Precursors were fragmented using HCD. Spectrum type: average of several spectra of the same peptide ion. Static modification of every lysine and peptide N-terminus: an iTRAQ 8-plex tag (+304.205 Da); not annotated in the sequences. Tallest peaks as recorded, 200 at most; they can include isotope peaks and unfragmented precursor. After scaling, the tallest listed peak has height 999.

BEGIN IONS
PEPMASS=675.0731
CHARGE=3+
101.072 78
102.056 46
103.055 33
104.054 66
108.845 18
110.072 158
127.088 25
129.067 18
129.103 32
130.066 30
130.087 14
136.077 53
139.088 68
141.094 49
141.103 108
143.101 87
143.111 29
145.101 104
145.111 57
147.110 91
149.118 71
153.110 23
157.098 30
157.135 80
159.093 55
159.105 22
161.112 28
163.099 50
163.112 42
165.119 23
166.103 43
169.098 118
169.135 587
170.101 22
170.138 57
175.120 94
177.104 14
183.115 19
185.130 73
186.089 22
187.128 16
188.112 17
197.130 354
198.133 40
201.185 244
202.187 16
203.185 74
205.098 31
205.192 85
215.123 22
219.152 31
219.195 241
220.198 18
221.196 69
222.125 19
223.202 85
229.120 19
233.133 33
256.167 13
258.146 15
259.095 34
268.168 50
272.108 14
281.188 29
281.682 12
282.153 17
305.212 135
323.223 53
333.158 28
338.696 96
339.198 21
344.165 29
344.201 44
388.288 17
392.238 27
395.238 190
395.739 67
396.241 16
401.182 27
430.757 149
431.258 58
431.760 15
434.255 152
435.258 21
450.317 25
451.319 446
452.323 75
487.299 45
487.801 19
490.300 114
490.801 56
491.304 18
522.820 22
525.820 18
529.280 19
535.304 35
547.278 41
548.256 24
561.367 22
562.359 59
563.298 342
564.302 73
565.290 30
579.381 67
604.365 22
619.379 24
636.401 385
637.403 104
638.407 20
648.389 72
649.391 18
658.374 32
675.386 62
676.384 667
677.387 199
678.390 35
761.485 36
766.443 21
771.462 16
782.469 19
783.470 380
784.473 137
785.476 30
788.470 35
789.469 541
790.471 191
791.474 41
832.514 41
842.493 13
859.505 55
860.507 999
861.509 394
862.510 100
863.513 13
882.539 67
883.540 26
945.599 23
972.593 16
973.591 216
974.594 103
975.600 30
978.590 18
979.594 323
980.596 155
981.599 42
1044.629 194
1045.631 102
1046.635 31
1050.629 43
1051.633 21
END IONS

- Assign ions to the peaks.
  451.319: y1; 579.381: y2; 636.401: y3; 783.470: y4; 392.238: y4^2; 882.539: y5; 979.594: y6; 490.300: y6^2; 1050.629: y7; 525.820: y7^2; 434.255: b1; 563.298: b2; 789.469: b4; 860.507: b5; 973.591: b6; 1044.629: b7; 561.367: y2-H2O; 281.682: y2-NH3^2; 619.379: y3-NH3; 766.443: y4-NH3; 658.374: b3-H2O; 771.462: b4-H2O; 842.493: b5-H2O; 535.304: a2; 648.389: a3; 761.485: a4; 832.514: a5; 945.599: a6; 141.103: int(AP-CO); 157.135: int(LA-CO); 169.098: int(AP); 169.135: int(PV-CO); 177.104: int(FG-CO); 185.130: int(LA); 186.089: int(GQ); 197.130: int(PV); 205.098: int(FG); 256.167: int(AIA); 268.168: int(APV); 333.158: int(FGQ); 344.201: int(PVF); 529.280: int(PVFGQ); 101.072: Imm-Q; 102.056: Imm-E; 305.212: cleaved tag; 170.101: int(AP) M+1; 170.138: int(PV-CO) M+1; 198.133: int(PV) M+1; 435.258: b1 M+1; 452.323: y1 M+1; 490.801: y6^2 M+1; 491.304: y6^2 M+2; 564.302: b2 M+1; 637.403: y3 M+1; 638.407: y3 M+2; 649.391: a3 M+1; 784.473: y4 M+1; 785.476: y4 M+2; 790.471: b4 M+1; 791.474: b4 M+2; 861.509: b5 M+1; 862.510: b5 M+2; 863.513: b5 M+3; 883.540: y5 M+1; 974.594: b6 M+1; 975.600: b6 M+2; 980.596: y6 M+1; 981.599: y6 M+2; 1045.631: b7 M+1; 1046.635: b7 M+2; 1051.633: y7 M+1

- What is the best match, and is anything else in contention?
  EELLAIAPVFGQK
ID confidence: 99%

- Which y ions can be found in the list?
  y1, y2, y3, y4, y5, y6 and y7.